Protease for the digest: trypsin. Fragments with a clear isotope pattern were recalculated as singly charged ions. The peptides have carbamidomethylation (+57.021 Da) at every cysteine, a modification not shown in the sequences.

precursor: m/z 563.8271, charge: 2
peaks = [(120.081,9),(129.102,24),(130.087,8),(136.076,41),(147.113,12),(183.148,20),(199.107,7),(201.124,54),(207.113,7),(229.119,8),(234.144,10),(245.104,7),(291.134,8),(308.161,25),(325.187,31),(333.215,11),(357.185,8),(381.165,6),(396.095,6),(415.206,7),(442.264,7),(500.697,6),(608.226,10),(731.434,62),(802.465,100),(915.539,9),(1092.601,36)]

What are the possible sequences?
NPIAGIDIVSK
Probability: 99%

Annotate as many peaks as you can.
129.10 y1-H2O, 130.09 y1-NH3, 147.11 y1, 201.12 internal ID-CO, 229.12 internal ID, 234.14 y2, 308.16 b3-NH3, 325.19 b3, 333.22 y3, 731.43 y7, 802.47 y8, 915.54 y9

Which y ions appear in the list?
y1, y2, y3, y7, y8 and y9.

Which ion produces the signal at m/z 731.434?
You are looking at y7 at m/z 731.434, which corresponds to the last 7 residues (GIDIVSK), charge 1+.

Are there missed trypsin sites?
No missed sites.

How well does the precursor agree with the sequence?
Calc. m/z 563.8270, error +0.2 ppm.